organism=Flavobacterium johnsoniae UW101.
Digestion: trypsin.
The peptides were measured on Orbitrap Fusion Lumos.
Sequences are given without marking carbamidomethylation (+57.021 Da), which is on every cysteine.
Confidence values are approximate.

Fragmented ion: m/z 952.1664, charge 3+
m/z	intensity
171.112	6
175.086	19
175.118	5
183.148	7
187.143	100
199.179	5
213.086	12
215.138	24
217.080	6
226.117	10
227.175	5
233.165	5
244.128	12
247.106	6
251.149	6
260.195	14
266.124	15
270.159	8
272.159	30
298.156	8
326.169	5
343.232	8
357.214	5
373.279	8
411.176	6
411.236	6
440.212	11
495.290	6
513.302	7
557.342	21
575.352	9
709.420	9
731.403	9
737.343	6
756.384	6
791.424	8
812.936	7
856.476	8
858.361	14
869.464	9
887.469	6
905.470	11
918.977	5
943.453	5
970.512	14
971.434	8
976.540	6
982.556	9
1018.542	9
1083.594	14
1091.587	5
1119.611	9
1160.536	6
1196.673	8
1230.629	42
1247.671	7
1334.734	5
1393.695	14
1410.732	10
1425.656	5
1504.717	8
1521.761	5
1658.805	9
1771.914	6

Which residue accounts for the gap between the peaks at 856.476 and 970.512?
The difference is 114.036, which corresponds to asparagine (N), residue mass 114.043.

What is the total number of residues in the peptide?
24 residues long.

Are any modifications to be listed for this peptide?
Modified: yes (oxidation on W21).

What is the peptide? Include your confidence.
TIGVDKLENILHQYPDINSEW[Oxidation]LLK
Assignment confidence: 90%

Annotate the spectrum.
171.112 is int(IG) | 187.143 is y3^2 | 199.179 is int(IL-CO) | 213.086 is int(PD) | 215.138 is b2 | 217.080 is int(SE) | 227.175 is int(IL) | 244.128 is int(DK) | 251.149 is int(LH) | 260.195 is y2 | 266.124 is int(HQ) | 272.159 is b3 | 326.169 is int(PDI) | 357.214 is int(DKL) | 373.279 is y3 | 440.212 is int(PDIN) | 557.342 is y4-H2O | 575.352 is y4 | 709.420 is b7-H2O | 731.403 is b13^2 | 791.424 is y6 | 812.936 is b14^2 | 856.476 is b8 | 887.469 is y7-H2O | 905.470 is y7 | 918.977 is b16^2 | 970.512 is b9 | 1018.542 is y8 | 1083.594 is b10 | 1196.673 is b11 | 1230.629 is y10 | 1393.695 is y11 | 1504.717 is y12-NH3 | 1521.761 is y12 | 1658.805 is y13 | 1771.914 is y14

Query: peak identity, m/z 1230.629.
The peak at m/z 1230.629 comes from y10, that is, the last 10 residues (PDINSEWLLK), charge 1+.

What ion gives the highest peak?
For m/z 187.143, the assignment is y3^2: the last 3 residues (LLK), charge 2+.

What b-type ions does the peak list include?
b2, b3, b8, b9, b10, b11, b13, b14 and b16.